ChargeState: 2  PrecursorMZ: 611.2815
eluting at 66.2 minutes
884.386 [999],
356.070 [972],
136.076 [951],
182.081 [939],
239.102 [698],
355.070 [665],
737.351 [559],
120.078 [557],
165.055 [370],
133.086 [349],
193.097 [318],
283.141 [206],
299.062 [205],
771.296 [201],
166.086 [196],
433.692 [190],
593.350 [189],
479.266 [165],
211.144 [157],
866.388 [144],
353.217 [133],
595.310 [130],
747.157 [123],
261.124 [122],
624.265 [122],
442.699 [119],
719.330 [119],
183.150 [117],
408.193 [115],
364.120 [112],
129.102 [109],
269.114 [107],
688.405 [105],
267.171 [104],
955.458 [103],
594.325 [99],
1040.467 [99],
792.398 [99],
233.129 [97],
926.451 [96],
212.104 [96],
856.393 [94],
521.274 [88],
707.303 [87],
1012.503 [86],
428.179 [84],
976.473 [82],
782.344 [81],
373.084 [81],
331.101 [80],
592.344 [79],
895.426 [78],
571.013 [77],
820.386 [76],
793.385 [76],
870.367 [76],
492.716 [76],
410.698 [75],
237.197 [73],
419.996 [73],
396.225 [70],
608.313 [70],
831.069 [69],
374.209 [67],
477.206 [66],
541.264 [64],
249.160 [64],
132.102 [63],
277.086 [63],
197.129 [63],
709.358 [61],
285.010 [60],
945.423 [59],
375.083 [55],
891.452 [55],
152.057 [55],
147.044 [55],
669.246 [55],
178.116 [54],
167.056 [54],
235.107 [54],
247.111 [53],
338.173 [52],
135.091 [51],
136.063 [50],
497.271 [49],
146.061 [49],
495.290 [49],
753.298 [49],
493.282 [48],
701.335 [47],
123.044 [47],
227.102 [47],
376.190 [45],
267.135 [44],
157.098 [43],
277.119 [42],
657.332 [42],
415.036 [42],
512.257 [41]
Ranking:
#1 LPYFSEM(ox)VGY - near certain
Elemental formula: C58H80N10O17S | Monoisotopic mass: 1220.5424 Da | Precursor mass error: +5.0 ppm | Intensity explained: 38% | Bonds covered: 8 of 9 | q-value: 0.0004 | Protein match: Integrator complex subunit 11 (INTS11, Q5TA45)
Fragment matches:
Y immonium 136.08
y1 182.08
a2 183.15
b2 211.14
y2 239.10
y3 338.17
int. SEM(ox) 364.12
b3 374.21
int. PYF 408.19
a4 493.28
b4 521.27
b5 608.31
int. PYFSE 624.27
a6 709.36
b6-H2O 719.33
b6 737.35
b7-CH4SO 820.39
a7 856.39
b7-H2O 866.39
b7 884.39
b9-CH4SO 976.47
b9 1040.47

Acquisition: Taxon: Homo sapiens. Sample details: strain: C1R.B*35:01; material: B-lymphoblastoid cells; genotype: transfected with HLA-B*35:01; treatment: uninfected; extract: HLA class I peptides immunopurified with W6/32 antibody; fraction: pool 5. The workflow contained no protease digestion step. The spectra were recorded on Q Exactive.